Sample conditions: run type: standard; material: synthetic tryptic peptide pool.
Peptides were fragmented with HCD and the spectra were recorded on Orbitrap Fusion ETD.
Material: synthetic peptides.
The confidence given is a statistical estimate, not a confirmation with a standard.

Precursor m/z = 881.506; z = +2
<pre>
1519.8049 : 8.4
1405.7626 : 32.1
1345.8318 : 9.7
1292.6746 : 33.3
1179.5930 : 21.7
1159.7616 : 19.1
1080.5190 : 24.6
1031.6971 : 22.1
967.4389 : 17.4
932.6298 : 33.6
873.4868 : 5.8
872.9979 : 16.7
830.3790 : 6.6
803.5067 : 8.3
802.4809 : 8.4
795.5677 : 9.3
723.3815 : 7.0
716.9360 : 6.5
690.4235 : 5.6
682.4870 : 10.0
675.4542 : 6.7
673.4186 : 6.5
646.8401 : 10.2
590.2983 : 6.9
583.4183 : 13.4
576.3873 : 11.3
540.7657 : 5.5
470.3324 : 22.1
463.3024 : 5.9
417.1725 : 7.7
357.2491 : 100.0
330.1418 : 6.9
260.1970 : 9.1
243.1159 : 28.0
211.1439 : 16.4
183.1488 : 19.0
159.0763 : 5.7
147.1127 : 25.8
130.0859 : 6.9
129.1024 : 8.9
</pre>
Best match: TGGNSWQVHLVLLPIK
Chance of being right: 0.99
Modifications: none | Calculated mass: 1760.9937 Da | Share of listed intensity explained: 87% | Bonds covered: 13 of 15 | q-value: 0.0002 | Order not shown by the fragments: T1-G2, G3-N4
Interpreted peaks: y1-H2O 129.1024; y1-NH3 130.0859; y1 147.1127; b2 159.0763; int. LP-CO 183.1488; int. LP 211.1439; y2 260.1970; b4 330.1418; y3 357.2491; b5 417.1725; int. HLVL 463.3024; y4 470.3324; b10^2+ 540.7657; y5 583.4183; b11^2+ 590.2983; b12^2+ 646.8401; y11^2+ 673.4186; y6 682.4870; y12^2+ 716.9360; y7 795.5677; b8 830.3790; precursor-NH3^2+ 872.9979; precursor-NH3^2+ isotope 873.4868; y8 932.6298; b9 967.4389; y9 1031.6971; b10 1080.5190; y10 1159.7616; b11 1179.5930; b12 1292.6746; y11 1345.8318; b13 1405.7626